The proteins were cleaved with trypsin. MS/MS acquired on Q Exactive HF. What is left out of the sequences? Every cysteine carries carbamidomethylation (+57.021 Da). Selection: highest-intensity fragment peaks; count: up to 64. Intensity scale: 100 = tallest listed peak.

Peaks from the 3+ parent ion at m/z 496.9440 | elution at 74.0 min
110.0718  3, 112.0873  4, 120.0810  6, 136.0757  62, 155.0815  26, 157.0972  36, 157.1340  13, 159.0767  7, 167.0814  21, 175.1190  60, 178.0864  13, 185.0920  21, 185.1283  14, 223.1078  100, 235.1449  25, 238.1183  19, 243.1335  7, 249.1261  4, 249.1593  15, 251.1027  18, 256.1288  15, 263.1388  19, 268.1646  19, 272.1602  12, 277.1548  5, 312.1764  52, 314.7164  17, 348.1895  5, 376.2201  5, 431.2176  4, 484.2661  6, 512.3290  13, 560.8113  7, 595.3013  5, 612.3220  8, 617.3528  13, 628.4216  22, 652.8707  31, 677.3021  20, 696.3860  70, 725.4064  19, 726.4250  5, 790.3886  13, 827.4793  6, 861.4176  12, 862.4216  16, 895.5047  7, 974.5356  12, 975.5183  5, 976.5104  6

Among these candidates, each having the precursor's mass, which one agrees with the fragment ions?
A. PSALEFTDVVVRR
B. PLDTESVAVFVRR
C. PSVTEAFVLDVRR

A fits best. Matched b and y ions stand at 9 for A, 2 for B and 4 for C.

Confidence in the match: 99%
Peaks accounted for: imm R-NH3 = 112.0873; imm F = 120.0810; a2 = 157.0972; internal-AL-CO = 157.1340; internal-SA = 159.0767; b2-H2O = 167.0814; y1 = 175.1190; b2 = 185.0920; internal-AL = 185.1283; b3-H2O = 238.1183; internal-LE = 243.1335; b3 = 256.1288; internal-SAL = 272.1602; y5++ = 314.7164; y4-NH3 = 512.3290; y9++ = 560.8113; y10++ = 617.3528; y5 = 628.4216; y11++ = 652.8707; y12++ = 696.3860; y6-NH3 = 726.4250; y7-NH3 = 827.4793; y8-NH3 = 974.5356